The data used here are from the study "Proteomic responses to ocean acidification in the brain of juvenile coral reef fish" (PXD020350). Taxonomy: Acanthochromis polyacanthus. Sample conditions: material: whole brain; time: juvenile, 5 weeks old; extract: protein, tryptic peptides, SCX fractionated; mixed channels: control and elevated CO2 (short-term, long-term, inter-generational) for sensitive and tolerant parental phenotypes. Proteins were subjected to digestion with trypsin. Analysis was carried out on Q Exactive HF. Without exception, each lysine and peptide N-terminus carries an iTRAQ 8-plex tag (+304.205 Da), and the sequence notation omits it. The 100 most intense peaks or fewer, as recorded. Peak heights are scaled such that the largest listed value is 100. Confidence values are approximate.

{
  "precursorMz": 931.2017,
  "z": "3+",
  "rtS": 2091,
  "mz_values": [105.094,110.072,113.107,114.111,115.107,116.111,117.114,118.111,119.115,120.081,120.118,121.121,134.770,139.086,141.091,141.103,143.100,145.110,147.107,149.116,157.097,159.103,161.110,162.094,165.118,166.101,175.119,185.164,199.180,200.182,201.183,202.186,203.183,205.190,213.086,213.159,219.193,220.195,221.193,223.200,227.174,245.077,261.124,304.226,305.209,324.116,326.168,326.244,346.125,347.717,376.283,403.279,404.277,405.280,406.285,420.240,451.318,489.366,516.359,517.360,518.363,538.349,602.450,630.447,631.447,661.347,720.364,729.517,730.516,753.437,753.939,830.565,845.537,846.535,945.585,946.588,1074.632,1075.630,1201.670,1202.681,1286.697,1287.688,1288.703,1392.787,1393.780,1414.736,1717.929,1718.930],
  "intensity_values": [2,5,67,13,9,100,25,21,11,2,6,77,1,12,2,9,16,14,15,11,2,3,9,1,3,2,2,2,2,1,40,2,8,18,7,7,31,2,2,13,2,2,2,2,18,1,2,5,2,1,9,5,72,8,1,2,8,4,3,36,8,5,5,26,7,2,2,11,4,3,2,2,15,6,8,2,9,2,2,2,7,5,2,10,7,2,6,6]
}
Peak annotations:
- 451.318: y1 +K
- 538.349: y2 +S
- 845.537: y5 +PPL
- 1392.787: y9
- 753.437: y10^2+ +L
- 1717.929: y12 +PD
- 404.277: b1 +V
- 517.360: b2 +L
- 630.447: b3 +I
- 729.517: b4 +V
- 830.565: b5 +T
- 945.585: b6 +D
- 1074.632: b7 +E
- 1286.697: b9 +PD
- 376.283: a1
- 489.366: a2
- 602.450: a3
- 185.164: internal IV-CO
- 199.180: internal LI-CO
- 213.086: internal PD
- 213.159: internal IV
- 227.174: internal LI
- 245.077: internal DE
- 261.124: internal PY
- 326.168: internal PDL
- 326.244: internal LIV
- 346.125: internal TDE
- 305.209: intact tag
- 113.107: tag reporter
- 114.111: tag reporter
- 115.107: tag reporter
- 116.111: tag reporter
- 117.114: tag reporter
- 118.111: tag reporter
- 119.115: tag reporter
- 120.118: tag reporter
- 121.121: tag reporter
- 405.280: b1 isotope
- 406.285: b1 2nd isotope
- 518.363: b2 isotope
- 631.447: b3 isotope
- 730.516: b4 isotope
- 753.939: y10^2+ isotope
- 846.535: y5 isotope
- 946.588: b6 isotope
- 1075.630: b7 isotope
- 1393.780: y9 isotope
- 1718.930: y12 isotope
Best match: VLIVTDEPDLPYMRPPLSK (99%)
Formula: C114[13C]14H211N29[15N]2O35S
Calculated monoisotopic mass: 2790.5815 Da
Mass error: +0.6 ppm
Intensity explained: 72%
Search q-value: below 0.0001
Protein match: Apoptosis-inducing factor 1, mitochondrial (A0A3Q1GW62)
Neutral mass: 2790.583 Da
Order not shown by the fragments: P8-D9, P11-R14, P15-L17